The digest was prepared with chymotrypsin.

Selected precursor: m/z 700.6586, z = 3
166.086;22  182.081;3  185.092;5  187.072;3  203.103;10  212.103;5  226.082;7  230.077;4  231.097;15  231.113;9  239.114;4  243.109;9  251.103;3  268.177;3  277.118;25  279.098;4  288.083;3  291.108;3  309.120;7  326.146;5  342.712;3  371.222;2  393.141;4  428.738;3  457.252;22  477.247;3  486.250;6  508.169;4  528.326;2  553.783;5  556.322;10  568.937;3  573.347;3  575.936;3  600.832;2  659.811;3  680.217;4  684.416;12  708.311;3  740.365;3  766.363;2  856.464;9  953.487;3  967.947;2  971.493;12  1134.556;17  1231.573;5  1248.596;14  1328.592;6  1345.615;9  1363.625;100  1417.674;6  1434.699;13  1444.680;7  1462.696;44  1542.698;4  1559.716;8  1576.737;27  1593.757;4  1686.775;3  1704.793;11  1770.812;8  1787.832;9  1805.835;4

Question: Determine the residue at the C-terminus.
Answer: The residue is phenylalanine (F).

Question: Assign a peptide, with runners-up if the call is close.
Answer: KRGDVKGDDYNDVNQTEF
ID confidence: very strong

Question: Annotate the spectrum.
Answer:
  166.086 y1
  457.252 b4
  556.322 b5
  684.416 b6
  342.712 b6^2
  371.222 b7^2
  856.464 b8
  428.738 b8^2
  971.493 b9
  486.250 b9^2
  1134.556 b10
  1248.596 b11
  1363.625 b12
  1462.696 b13
  1576.737 b14
  1704.793 b15
  1805.835 b16
  967.947 b17^2
  277.118 y2-H2O
  268.177 b2-NH3
  953.487 b9-H2O
  477.247 b9-H2O^2
  1231.573 b11-NH3
  1345.615 b12-H2O
  1444.680 b13-H2O
  1559.716 b14-NH3
  1686.775 b15-H2O
  1787.832 b16-H2O
  528.326 a5
  1434.699 a13
  203.103 TE-CO internal
  230.077 ND internal
  231.097 TE internal
  243.109 NQ internal
  251.103 DY-CO internal
  279.098 DY internal
  288.083 GDD internal
  393.141 DYN internal
  508.169 DDYN internal